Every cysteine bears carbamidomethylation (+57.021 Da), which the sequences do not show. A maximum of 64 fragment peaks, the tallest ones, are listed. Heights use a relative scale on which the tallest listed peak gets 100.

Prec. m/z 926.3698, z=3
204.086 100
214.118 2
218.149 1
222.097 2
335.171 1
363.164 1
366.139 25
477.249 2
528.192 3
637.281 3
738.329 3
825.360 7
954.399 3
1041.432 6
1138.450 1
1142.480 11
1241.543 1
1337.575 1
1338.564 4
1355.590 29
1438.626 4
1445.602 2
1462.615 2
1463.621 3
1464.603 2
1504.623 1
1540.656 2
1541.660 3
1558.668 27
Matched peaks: 218.149 = y2+, 477.249 = y4+, 637.281 = y5+, 738.329 = y6+, 825.360 = y7+, 954.399 = y8+, 1041.432 = y9+, 1142.480 = y10+, 1241.543 = y11+, 214.118 = b2+, 1138.450 = b10+, 204.086 = HexNAc oxonium, 366.139 = HexHexNAc oxonium, 528.192 = Hex2HexNAc oxonium, 1355.590 = Y0+, 1558.668 = Y1+
Candidate: N[Glycan:HexNAc3Hex5]VTSESTCCVAK picked at isotope +2
How sure: 0.90
Modified residues: an N-glycan of composition HexNAc3Hex5 on N1; Elemental formula: C106H179N19O62S2; Calculated monoisotopic mass: 2774.0879 Da; Bond coverage: 9 of 11; From protein: Glycoprotein hormones alpha chain (CGA, P01215); Protein positions: 76-87; Order not fixed by the main ion series: C9-V10, A11-K12

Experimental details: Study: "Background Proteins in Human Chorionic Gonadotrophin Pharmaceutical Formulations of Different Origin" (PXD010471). Sampled organism(s): Homo sapiens. Digested with trypsin. Acquisition: HCD on Q Exactive.